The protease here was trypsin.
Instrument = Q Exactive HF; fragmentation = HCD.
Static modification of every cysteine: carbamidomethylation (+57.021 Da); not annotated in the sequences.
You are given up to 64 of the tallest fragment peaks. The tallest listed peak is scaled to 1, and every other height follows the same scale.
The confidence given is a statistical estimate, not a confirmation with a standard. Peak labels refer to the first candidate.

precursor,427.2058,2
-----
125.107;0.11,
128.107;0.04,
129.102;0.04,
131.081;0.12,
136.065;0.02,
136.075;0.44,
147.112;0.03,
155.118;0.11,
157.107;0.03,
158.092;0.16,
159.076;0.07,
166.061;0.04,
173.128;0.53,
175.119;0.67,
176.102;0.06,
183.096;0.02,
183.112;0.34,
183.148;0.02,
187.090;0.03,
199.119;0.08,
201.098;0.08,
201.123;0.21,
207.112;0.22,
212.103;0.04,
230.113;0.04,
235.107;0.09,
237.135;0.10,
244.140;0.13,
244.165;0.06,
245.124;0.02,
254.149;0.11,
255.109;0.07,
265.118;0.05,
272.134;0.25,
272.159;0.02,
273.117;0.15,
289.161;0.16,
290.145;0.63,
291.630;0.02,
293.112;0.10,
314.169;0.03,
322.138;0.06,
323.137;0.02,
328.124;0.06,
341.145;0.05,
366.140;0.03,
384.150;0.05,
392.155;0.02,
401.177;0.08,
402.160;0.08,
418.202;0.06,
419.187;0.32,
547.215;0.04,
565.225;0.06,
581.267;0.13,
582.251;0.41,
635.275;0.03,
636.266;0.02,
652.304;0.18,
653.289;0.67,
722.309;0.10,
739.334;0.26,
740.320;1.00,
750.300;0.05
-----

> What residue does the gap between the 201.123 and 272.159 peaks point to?
With a residue mass of 71.037, alanine (A) matches the gap of 71.036.

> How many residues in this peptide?
Peptide length = 7 residues.

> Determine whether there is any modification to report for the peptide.
Yes, specifically deamidation on N6.

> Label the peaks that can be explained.
y1 +R = 175.119 | y2 +N[+0.9840] = 290.145 | y3 +E = 419.187 | y4 +Y = 582.251 | y4(2+) = 291.630 | y5 +A = 653.289 | y6 +S = 740.320 | b2 +LS = 201.123 | b3 +A = 272.159 | y1-H2O = 157.107 | y1-NH3 = 158.092 | y2-H2O = 272.134 | y2-NH3 = 273.117 | y3-H2O = 401.177 | y3-NH3 = 402.160 | y4-NH3 = 565.225 | y5-H2O = 635.275 | y5-NH3 = 636.266 | y6-H2O = 722.309 | b2-H2O = 183.112 | b3-H2O = 254.149 | a2 = 173.128 | a3 = 244.165 | parent-H2O(2+) = 418.202 | internal SA-CO = 131.081 | internal SA = 159.076 | internal AY-CO = 207.112 | internal AY = 235.107 | internal YE-CO = 265.118 | internal YE = 293.112 | internal SAY = 322.138 | imm Y = 136.075

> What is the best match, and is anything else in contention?
LSAYEN[+0.9840]R
Confidence in the match: very high